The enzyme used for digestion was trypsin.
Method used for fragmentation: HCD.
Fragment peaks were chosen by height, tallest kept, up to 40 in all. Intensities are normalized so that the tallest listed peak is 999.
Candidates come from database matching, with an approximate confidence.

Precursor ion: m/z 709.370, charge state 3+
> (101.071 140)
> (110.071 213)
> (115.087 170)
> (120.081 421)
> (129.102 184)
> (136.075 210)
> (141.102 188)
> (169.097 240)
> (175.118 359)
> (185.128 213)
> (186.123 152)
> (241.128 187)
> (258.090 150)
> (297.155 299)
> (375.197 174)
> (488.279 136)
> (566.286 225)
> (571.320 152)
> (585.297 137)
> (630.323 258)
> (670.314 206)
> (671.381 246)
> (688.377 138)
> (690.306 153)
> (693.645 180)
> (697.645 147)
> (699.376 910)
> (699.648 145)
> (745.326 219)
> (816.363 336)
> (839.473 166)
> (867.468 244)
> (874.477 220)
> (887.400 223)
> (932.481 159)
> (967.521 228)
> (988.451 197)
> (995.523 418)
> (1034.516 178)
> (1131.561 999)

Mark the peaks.
175.118 → y1
375.197 → y3
488.279 → y4
874.477 → y7
1034.516 → y8
1131.561 → y9
566.286 → y9(2+)
571.320 → b5
699.376 → b7
867.468 → b9
995.523 → b10
671.381 → a7
839.473 → a9
141.102 → AP-CO internal
169.097 → AP internal
185.128 → IA internal
258.090 → PC(+57.02) internal
297.155 → PAQ internal
101.071 → immonium Q

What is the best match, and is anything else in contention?
1. IRVSDGAPAQPC(+57.02)C(+57.02)LLIAER (confidence 0.90)

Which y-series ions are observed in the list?
y1, y3, y4, y7, y8 and y9.